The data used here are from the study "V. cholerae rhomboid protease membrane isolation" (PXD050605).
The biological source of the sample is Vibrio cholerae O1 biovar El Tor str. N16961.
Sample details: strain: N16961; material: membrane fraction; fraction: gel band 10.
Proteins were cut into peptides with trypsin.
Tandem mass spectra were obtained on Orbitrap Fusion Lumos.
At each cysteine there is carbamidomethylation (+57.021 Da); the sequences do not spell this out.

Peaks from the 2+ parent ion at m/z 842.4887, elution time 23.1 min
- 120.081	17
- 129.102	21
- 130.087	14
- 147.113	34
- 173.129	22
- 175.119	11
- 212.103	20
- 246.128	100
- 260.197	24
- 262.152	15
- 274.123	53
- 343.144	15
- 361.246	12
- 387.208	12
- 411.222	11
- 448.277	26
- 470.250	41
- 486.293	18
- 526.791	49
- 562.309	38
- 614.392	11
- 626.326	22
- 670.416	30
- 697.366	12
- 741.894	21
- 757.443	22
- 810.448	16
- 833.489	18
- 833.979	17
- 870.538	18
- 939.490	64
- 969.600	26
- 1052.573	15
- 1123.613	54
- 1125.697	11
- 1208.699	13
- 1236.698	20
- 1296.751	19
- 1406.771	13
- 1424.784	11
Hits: {"RPVSADAIELAISTIK": "very strong"}
Monoisotopic mass: 1682.9567 Da | Mass error: +3.7 ppm | Explained intensity: 58% | Bond coverage: 10 of 15 | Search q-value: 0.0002 | Protein's organism: Vibrio cholerae | Neutral mass: 1682.963 Da | Order taken from the database: R1-D6
Assigned peaks: y1-H2O at 129.102, y1-NH3 at 130.087, y1 at 147.113, y2 at 260.197, y3 at 361.246, y4 at 448.277, b9^2 at 470.250, b10^2 at 526.791, b11^2 at 562.309, y6-H2O at 614.392, b6 at 626.326, b7 at 697.366, b8 at 810.448, p-H2O^2 at 833.489, p-NH3^2 at 833.979, b9 at 939.490, y9-H2O at 969.600, b10 at 1052.573, b11 at 1123.613, a12 at 1208.699, b12 at 1236.698, b14-H2O at 1406.771, b14 at 1424.784